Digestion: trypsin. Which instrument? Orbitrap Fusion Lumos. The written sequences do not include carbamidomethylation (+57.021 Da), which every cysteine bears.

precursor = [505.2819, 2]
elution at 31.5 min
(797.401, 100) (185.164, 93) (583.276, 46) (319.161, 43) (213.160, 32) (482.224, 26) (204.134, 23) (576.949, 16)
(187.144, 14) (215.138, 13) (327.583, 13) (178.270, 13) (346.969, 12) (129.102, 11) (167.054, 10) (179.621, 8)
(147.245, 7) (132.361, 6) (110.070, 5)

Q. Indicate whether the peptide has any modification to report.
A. Yes: deamidation on N7.

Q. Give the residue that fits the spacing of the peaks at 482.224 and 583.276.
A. The step is 101.052; threonine (T) has residue mass 101.048 and matches it.

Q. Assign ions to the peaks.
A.
  204.134 y2
  319.161 y3
  482.224 y4
  583.276 y5
  797.401 y7
  213.160 b2
  129.102 y1-H2O
  185.164 a2
  187.144 internal TI-CO
  215.138 internal TI

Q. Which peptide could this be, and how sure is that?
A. LVTITYN(+0.98)GK
Estimated probability: 0.98

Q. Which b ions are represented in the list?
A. b2.